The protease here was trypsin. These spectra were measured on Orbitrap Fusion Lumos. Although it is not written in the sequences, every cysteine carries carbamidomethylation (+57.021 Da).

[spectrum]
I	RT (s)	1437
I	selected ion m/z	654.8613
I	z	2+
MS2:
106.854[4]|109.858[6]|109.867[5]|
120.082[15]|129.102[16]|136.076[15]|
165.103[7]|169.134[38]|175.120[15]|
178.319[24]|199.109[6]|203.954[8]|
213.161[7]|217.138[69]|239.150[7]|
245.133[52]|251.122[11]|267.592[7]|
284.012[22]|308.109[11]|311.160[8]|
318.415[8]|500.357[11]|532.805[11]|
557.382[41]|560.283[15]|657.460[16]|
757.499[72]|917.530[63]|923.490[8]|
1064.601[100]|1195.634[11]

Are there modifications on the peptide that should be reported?
The answer is no.

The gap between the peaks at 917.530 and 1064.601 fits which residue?
The gap equals 147.071 and corresponds to phenylalanine (F), which has a residue mass of 147.068.

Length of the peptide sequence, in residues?
Number of residues: 11.

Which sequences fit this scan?
IMFCTVGVLLR, probability 0.99

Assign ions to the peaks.
175.120,y1
500.357,y4
557.382,y5
757.499,y7
917.530,y8
1064.601,y9
532.805,y9++
1195.634,y10
245.133,b2
217.138,a2
213.161,internal-VL
308.109,internal-FC
120.082,imm F

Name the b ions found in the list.
b2.

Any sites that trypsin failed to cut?
No missed sites.

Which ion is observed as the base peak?
The ion at m/z 1064.601 is y9, corresponding to the last 9 residues (FCTVGVLLR), charge 1+.

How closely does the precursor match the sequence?
The calculated m/z equals 654.8620; accordingly, the error equals -1.0 ppm.